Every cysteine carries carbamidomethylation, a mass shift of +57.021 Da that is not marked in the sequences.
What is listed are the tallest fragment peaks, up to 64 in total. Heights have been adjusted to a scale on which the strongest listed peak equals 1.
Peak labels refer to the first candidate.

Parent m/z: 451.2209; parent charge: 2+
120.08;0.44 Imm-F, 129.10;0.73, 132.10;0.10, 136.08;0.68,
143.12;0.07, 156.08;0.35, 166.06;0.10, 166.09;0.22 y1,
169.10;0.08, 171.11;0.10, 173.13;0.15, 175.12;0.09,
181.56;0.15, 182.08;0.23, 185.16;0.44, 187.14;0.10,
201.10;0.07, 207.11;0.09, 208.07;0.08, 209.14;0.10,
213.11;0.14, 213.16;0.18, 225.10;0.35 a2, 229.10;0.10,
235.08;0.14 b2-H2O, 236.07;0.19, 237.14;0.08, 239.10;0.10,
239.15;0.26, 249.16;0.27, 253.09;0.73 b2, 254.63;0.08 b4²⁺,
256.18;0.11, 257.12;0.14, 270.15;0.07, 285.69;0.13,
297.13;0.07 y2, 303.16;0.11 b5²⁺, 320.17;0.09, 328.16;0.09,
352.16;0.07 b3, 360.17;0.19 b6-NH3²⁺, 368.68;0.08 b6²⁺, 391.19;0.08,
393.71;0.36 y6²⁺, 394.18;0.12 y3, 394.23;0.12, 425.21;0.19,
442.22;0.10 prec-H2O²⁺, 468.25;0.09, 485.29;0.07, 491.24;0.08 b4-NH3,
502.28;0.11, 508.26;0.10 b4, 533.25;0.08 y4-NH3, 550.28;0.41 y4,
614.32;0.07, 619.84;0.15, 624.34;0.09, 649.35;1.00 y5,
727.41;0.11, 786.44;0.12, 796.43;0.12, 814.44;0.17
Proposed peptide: DHVRPMF, 0.99
Modifications: none; Elemental formula: C40H60N12O10S; Precursor error: -0.4 ppm; Share of listed intensity explained: 40%; Backbone bonds with an ion: 6 of 6; Species: Homo sapiens; Observed mass: 900.427 Da

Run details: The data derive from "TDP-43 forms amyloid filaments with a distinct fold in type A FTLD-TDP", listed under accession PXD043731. Sample origin: Homo sapiens. Digestion was done with chymotrypsin. MS/MS on Orbitrap Eclipse, fragmentation by HCD.